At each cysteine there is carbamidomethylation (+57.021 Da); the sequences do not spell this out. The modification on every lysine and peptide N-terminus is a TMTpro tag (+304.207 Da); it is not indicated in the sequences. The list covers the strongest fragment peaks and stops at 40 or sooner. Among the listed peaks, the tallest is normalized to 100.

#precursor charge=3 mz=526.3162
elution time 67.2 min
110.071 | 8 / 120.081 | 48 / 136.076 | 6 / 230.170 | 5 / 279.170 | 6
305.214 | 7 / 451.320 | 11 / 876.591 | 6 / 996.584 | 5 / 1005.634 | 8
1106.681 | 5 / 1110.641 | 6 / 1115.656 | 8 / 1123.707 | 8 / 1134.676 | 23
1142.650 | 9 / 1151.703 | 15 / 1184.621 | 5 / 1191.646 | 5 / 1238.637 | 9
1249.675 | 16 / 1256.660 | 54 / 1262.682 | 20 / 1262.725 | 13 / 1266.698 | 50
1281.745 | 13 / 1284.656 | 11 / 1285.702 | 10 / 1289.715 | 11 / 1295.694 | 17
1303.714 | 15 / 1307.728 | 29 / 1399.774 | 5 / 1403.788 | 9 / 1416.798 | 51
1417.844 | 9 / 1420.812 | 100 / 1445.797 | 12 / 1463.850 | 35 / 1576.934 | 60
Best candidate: RKEEFFI
Estimated confidence: 0.90
Mods: only the fixed ones
Monoisotopic mass: 1575.9270 Da
Precursor error: -0.2 ppm
Bond coverage: 2 of 6
Species: Rattus norvegicus
Order not shown by the fragments: R1-E4, F6-I7
What each peak is: [(120.081, "immonium F"), (279.170, "y2"), (305.214, "intact tag"), (876.591, "b2-NH3"), (1005.634, "b3-NH3"), (1123.707, "a4"), (1134.676, "b4-NH3"), (1151.703, "b4"), (1281.745, "b5-NH3"), (1576.934, "parent")]

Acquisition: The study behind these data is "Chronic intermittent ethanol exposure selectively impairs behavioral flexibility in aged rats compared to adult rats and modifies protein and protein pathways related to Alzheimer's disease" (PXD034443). organism=Rattus norvegicus. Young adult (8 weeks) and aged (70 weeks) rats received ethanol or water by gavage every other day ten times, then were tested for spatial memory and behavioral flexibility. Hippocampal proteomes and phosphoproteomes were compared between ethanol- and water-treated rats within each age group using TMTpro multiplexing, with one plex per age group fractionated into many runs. Experimental condition: material: hippocampus; time: young adult (8 weeks old at start); tmt mix: ethanol gavage and water gavage rats; fraction: 9. Enzyme used for proteolysis: trypsin. The mass spectrometer used for acquisition was Q Exactive HF.